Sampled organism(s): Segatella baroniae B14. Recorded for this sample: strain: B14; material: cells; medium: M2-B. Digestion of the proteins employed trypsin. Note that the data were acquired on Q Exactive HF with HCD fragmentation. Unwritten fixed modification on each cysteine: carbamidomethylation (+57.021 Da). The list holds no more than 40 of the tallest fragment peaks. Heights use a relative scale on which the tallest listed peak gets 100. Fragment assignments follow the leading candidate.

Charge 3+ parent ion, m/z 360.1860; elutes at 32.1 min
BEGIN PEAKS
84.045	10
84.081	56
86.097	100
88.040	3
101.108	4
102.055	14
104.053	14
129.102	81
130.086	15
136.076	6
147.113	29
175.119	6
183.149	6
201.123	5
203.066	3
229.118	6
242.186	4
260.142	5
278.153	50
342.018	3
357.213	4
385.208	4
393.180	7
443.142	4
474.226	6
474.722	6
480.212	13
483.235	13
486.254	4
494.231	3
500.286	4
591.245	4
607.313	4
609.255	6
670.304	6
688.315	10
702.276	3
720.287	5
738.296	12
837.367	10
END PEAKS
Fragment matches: 84.045 [imm. E-H2O], 84.081 [imm. K-NH3], 86.097 [imm. L/I], 88.040 [imm. D], 101.108 [imm. K], 102.055 [imm. E], 104.053 [imm. M], 129.102 [y1-H2O+], 130.086 [y1-NH3+], 147.113 [y1+], 201.123 [internal VE-CO], 203.066 [internal SD], 229.118 [internal VE], 242.186 [b2+], 260.142 [y2-H2O+], 278.153 [y2+], 357.213 [internal KVE], 393.180 [y3+], 474.226 [y8-H2O++], 474.722 [y8-NH3++], 480.212 [y4+], 483.235 [y8++], 486.254 [internal KVEE], 591.245 [y5-H2O+], 609.255 [y5+], 720.287 [y6-H2O+], 738.296 [y6+], 837.367 [y7+]
Peptide call: IKVEESDMK
Match confidence: very high
Other contenders: none in contention
PTMs: none | Calculated monoisotopic mass: 1077.5376 Da | Explained intensity: 89% | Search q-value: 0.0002 | Protein match: Uncharacterized protein (PBR_0176, D8DZW9) | Observed mass: 1077.536 Da | Stretches of unproven order: none